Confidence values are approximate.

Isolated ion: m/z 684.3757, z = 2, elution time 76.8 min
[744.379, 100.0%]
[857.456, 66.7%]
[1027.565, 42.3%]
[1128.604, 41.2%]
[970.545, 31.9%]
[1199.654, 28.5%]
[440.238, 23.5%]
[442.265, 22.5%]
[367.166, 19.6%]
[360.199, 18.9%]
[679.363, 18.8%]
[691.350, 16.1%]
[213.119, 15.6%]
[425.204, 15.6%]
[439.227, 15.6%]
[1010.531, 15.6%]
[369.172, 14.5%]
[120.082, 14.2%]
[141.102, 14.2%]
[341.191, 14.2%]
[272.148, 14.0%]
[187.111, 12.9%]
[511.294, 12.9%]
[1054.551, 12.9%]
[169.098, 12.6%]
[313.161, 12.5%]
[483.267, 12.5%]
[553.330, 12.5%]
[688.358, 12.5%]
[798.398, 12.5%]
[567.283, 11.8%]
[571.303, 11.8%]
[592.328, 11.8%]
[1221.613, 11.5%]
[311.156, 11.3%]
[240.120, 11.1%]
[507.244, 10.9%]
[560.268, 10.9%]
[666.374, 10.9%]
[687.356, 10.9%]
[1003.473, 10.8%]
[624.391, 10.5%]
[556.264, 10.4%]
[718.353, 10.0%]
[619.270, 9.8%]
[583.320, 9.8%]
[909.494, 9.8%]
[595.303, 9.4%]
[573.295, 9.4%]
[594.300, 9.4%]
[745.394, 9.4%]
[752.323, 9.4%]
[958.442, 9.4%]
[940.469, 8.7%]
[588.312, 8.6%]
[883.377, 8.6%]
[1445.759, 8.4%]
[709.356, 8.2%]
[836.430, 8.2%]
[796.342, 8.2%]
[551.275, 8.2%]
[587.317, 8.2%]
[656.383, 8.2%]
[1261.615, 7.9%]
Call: APATGLLGNNVGAGR
Reliability: 0.99
Chemical formula: C57H98N20O19
Monoisotopic mass: 1366.7317 Da
Cleavages seen: 9 of 14
Observed mass: 1366.737 Da
Residues the ladder does not order: A1-P2, G12-R15
What each peak is:
[744.379, 100.0%] (y8+)
[857.456, 66.7%] (y9+)
[1027.565, 42.3%] (y11+)
[1128.604, 41.2%] (y12+)
[970.545, 31.9%] (y10+)
[1199.654, 28.5%] (y13+)
[440.238, 23.5%] (?)
[442.265, 22.5%] (?)
[367.166, 19.6%] (?)
[360.199, 18.9%] (y4+)
[679.363, 18.8%] (?)
[691.350, 16.1%] (?)
[213.119, 15.6%] (?)
[425.204, 15.6%] (?)
[439.227, 15.6%] (?)
[1010.531, 15.6%] (y11-NH3+)
[369.172, 14.5%] (?)
[120.082, 14.2%] (?)
[141.102, 14.2%] (a2+)
[341.191, 14.2%] (?)
[272.148, 14.0%] (?)
[187.111, 12.9%] (?)
[511.294, 12.9%] (b6+)
[1054.551, 12.9%] (?)
[169.098, 12.6%] (b2+)
[313.161, 12.5%] (?)
[483.267, 12.5%] (?)
[553.330, 12.5%] (?)
[688.358, 12.5%] (?)
[798.398, 12.5%] (?)
[567.283, 11.8%] (?)
[571.303, 11.8%] (?)
[592.328, 11.8%] (?)
[1221.613, 11.5%] (?)
[311.156, 11.3%] (?)
[240.120, 11.1%] (?)
[507.244, 10.9%] (?)
[560.268, 10.9%] (?)
[666.374, 10.9%] (?)
[687.356, 10.9%] (y7+)
[1003.473, 10.8%] (?)
[624.391, 10.5%] (?)
[556.264, 10.4%] (?)
[718.353, 10.0%] (?)
[619.270, 9.8%] (?)
[583.320, 9.8%] (?)
[909.494, 9.8%] (b10+)
[595.303, 9.4%] (?)
[573.295, 9.4%] (?)
[594.300, 9.4%] (?)
[745.394, 9.4%] (?)
[752.323, 9.4%] (?)
[958.442, 9.4%] (?)
[940.469, 8.7%] (?)
[588.312, 8.6%] (?)
[883.377, 8.6%] (?)
[1445.759, 8.4%] (?)
[709.356, 8.2%] (?)
[836.430, 8.2%] (?)
[796.342, 8.2%] (?)
[551.275, 8.2%] (?)
[587.317, 8.2%] (?)
[656.383, 8.2%] (?)
[1261.615, 7.9%] (?)

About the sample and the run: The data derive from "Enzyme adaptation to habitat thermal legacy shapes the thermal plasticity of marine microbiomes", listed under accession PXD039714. The sample: organism: marine sediment microbial community; material: marine sediment proteome. Digestion was done with trypsin. Mass spectrometer: TripleTOF 5600.